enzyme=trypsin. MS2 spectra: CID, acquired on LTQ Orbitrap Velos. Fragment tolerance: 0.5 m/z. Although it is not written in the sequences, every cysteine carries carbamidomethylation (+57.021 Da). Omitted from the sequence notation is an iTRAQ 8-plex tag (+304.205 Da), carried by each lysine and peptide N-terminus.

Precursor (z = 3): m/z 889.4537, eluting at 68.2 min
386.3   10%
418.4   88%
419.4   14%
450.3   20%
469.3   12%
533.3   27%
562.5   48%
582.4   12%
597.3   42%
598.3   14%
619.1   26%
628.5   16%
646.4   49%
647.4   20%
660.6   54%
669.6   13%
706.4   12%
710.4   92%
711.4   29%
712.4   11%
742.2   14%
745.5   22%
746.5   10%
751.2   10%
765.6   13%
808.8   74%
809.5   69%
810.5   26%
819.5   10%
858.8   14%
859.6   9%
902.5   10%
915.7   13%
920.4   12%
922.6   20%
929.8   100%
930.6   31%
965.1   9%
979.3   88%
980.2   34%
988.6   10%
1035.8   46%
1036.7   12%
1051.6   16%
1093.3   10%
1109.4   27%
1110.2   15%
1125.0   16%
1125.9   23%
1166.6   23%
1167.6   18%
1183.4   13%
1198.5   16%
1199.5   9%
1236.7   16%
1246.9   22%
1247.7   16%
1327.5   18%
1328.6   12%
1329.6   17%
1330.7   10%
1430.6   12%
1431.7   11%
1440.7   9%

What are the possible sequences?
{"IPIHNEDITYDELVLM[Oxidation]M[Oxidation]QR": "99%"}

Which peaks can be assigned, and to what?
418.4 → b1
419.4 → b1 iso1
450.3 → y3
562.5 → b7(2+)
597.3 → y4
598.3 → y4 iso1
619.1 → b8(2+)
628.5 → b3
660.6 → b9-H2O(2+)
669.6 → b9(2+)
710.4 → y5
711.4 → y5 iso1
742.2 → b10-H2O(2+)
751.2 → b10(2+)
765.6 → b4
808.8 → b11(2+)
809.5 → y6
810.5 → y6 iso1
922.6 → y7
929.8 → b13(2+)
979.3 → b14(2+)
1035.8 → b15(2+)
1051.6 → y8
1109.4 → b16(2+)
1125.0 → y18(2+)
1166.6 → y9
1167.6 → y9 iso1
1236.7 → b8
1246.9 → b18(2+)
1329.6 → y10
1330.7 → y10 iso1
1430.6 → y11
1431.7 → y11 iso1

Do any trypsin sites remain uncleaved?
No missed sites.

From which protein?
RCG52996, isoform CRA_a (Tfg, Q6AYR1, Rattus norvegicus), residues 24 to 42.

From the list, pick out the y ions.
y3, y4, y5, y6, y7, y8, y9, y10, y11 and y18.

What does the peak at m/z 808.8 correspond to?
m/z 808.8 = b11(2+); the first 11 residues (IPIHNEDITYD), charge 2+.